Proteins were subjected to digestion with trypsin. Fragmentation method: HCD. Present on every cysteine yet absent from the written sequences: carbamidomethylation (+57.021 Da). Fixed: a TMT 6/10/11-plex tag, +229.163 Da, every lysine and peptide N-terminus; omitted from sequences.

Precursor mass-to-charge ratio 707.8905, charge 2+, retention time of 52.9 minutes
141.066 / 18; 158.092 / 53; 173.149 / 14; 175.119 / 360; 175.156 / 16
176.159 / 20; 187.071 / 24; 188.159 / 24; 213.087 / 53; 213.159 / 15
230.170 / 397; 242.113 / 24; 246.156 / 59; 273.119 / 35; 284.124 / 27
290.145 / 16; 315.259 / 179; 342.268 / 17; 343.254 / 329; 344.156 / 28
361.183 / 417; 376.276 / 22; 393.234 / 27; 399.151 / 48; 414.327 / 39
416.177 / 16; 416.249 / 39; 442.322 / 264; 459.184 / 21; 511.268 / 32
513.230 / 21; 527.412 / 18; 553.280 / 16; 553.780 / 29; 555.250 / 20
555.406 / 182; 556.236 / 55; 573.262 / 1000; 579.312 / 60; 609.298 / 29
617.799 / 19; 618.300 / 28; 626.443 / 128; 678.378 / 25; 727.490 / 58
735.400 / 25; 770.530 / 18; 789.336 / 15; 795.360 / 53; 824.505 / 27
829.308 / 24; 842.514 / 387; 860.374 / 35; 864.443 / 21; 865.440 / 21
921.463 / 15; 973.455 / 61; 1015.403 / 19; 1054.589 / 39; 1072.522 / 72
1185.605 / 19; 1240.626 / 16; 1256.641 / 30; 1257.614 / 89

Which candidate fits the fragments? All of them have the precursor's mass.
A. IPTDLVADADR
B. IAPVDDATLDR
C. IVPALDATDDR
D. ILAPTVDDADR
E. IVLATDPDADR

Selected: E, IVLATDPDADR. Matched b and y ions: 6 for A, 4 for B, 6 for C, 6 for D and 15 for E.

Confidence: 0.99
Ions assigned: 158.092 is y1-17; 175.119 is y1; 187.071 is internal DA; 213.087 is internal DP; 213.159 is internal VL; 230.170 is whole tag; 273.119 is y2-17; 284.124 is internal PDA; 290.145 is y2; 315.259 is a1; 343.254 is b1; 344.156 is y3-17; 361.183 is y3; 399.151 is internal DPDA; 414.327 is a2; 442.322 is b2; 459.184 is y4-17; 527.412 is a3; 555.250 is y5-18; 555.406 is b3; 556.236 is y5-17; 573.262 is y5; 626.443 is b4; 727.490 is b5; 789.336 is y7; 824.505 is b6-18; 842.514 is b6; 860.374 is y8; 973.455 is y9; 1054.589 is b8; 1072.522 is y10